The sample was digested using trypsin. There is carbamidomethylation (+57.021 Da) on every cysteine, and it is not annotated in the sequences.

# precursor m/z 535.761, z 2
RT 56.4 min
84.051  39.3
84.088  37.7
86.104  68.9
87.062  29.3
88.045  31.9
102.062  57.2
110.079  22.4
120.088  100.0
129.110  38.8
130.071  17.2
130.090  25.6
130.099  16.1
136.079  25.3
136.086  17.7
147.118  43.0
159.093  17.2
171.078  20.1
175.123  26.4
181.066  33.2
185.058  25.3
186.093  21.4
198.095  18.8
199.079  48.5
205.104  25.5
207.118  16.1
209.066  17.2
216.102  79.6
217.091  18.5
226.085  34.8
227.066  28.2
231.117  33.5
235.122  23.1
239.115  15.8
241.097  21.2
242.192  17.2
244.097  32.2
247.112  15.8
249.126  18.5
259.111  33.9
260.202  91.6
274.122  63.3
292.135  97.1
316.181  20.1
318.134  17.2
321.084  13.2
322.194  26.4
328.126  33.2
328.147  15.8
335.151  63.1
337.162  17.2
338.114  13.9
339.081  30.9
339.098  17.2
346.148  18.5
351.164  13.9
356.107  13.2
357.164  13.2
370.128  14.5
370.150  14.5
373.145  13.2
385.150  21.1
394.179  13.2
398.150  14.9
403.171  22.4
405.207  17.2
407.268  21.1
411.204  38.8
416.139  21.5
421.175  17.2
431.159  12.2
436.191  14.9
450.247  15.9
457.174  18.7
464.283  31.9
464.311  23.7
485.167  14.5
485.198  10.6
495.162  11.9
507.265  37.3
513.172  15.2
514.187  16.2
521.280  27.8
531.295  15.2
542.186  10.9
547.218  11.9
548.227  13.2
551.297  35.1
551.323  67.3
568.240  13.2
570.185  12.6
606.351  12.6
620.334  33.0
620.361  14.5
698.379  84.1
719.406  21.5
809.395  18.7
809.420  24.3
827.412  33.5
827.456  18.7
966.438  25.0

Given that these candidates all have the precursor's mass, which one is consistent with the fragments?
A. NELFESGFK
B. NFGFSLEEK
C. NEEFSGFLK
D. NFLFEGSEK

Final answer: C, NEEFSGFLK.

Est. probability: 0.99
Peak assignments: 130.090 y1-NH3+, 147.118 y1+, 216.102 a2+, 226.085 b2-H2O+, 227.066 b2-NH3+, 242.192 y2-H2O+, 244.097 b2+, 260.202 y2+, 274.122 int(FSG-H2O), 292.135 int(FSG), 356.107 b3-NH3+, 373.145 b3+, 405.207 y7-H2O++, 407.268 y3+, 421.175 int(EFSG), 464.283 y4+, 551.323 y5+, 698.379 y6+, 809.420 y7-H2O+, 827.412 y7+